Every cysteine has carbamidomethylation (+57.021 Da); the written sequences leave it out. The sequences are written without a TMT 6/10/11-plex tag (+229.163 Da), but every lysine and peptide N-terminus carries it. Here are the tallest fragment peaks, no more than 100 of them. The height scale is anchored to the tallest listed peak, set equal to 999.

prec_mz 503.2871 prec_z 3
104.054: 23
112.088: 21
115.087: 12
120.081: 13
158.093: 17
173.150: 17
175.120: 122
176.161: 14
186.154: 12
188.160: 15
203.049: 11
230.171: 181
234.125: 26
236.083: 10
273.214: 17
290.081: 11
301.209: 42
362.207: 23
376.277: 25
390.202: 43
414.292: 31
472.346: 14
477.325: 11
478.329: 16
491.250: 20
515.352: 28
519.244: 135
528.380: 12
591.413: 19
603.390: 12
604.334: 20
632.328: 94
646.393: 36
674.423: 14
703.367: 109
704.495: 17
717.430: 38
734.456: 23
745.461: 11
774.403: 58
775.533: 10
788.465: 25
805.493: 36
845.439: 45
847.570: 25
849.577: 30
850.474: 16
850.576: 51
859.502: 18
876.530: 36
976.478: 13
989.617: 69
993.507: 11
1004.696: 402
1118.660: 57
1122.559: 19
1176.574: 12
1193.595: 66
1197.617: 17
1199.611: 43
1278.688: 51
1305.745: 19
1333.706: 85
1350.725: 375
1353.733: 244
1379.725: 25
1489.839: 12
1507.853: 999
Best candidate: CELAAAMKR
ID confidence: confident, 99%
Could also be: nothing close
Elemental formula: C58[13C]8H116N16[15N]2O17S2
Calculated monoisotopic mass: 1506.8416 Da
Bond coverage: 8 of 8
From protein: Lysozyme C (LYZ, P00698)
Residues: 24-32
Measured neutral mass: 1506.839 Da
Explained peaks:
1507.853: precursor
230.171: tag ion
519.244: b2
175.120: y1
703.367: b4
632.328: b3
989.617: y7
774.403: b5
1118.660: y8
845.439: b6
390.202: b1
717.430: y4-17
805.493: y5
876.530: y6
646.393: y3-17
515.352: y2-17
788.465: y5-17
104.054: imm M
734.456: y4
362.207: a1
112.088: imm R-17
491.250: a2
604.334: a3
859.502: y6-17
158.093: y1-17
976.478: b7

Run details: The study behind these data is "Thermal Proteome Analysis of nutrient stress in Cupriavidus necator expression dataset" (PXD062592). Organism(s): Cupriavidus necator H16. The proteins underwent trypsin digestion. Data were collected on Q Exactive. Note that fragments of known charge are reported as if singly charged.